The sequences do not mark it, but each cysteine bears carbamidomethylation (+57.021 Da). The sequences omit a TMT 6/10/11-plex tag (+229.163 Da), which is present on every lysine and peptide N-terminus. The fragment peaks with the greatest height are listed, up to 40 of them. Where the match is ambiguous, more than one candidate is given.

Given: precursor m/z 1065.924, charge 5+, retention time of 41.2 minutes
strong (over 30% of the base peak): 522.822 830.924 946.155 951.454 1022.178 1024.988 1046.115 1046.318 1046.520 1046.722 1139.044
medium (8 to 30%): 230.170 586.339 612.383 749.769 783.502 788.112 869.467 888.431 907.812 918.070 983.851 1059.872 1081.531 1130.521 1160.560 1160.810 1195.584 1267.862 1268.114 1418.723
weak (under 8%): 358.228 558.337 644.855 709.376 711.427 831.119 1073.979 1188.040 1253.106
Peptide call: QVEPPAKKPATPAEDDEDDDIDLFGS(+79.97)DNEEEDKEAAQLR via the M+2 peak
Certainty: very strong, 99%
Modified residues: phosphorylation on S26; Molecular formula: C213[13C]16H361N52[15N]4O86P; Share of listed intensity explained: 57%; Bond coverage: 20 of 38; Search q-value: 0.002; From protein: Elongation factor 1-delta (EEF1D, P29692); Organism: Homo sapiens; Neutral mass: 5324.584 Da (M+2 peak); Stretches of unproven order: V2-E3, P4-K8, P9-T11, P12-E14, F24-S26, N28-E29, E31-D32, K33-E34, A35-R39
Fragment assignments: [(558.34, "y5"), (522.82, "y7 2+"), (644.86, "y9 2+"), (709.38, "y10 2+"), (830.92, "y12 2+"), (888.43, "y13 2+"), (1073.98, "y16 2+"), (1130.52, "y17 2+"), (1188.04, "y18 2+"), (358.23, "b1"), (586.34, "b3"), (783.50, "b8 2+"), (918.07, "b11 2+"), (612.38, "b11 3+"), (711.43, "b14 3+"), (749.77, "b15 3+"), (788.11, "b16 3+"), (831.12, "b17 3+"), (869.47, "b18 3+"), (907.81, "b19 3+"), (1418.72, "b20 2+"), (946.16, "b20 3+"), (983.85, "b21 3+"), (951.45, "y15-H3PO4 2+"), (1024.99, "y16-H3PO4 2+"), (1081.53, "y17-H3PO4 2+"), (1139.04, "y18-H3PO4 2+"), (1195.58, "y19-H3PO4 2+"), (1253.11, "y20-H3PO4 2+"), (230.17, "intact tag")]

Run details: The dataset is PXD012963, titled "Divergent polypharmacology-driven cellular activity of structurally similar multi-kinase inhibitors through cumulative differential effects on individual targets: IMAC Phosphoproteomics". The sample derives from Homo sapiens. The study compares two structurally related multi-kinase inhibitors, foretinib and cabozantinib, in lung cancer cells to explain their different anticancer activity. This dataset holds IMAC phosphoproteomics of H1155 cells treated with either drug or DMSO in duplicate, with all six samples combined in one TMT 6-plex pool and split into fractions. The sample: strain: NCI-H1155; material: cells; health: lung cancer cell line; dose: 1 µM; time: 3 h; extract: IMAC phosphopeptide enrichment; tmt channels: DMSO vehicle, foretinib, cabozantinib (duplicates each). The sample was digested using trypsin. The mass spectrometer used for acquisition was Q Exactive.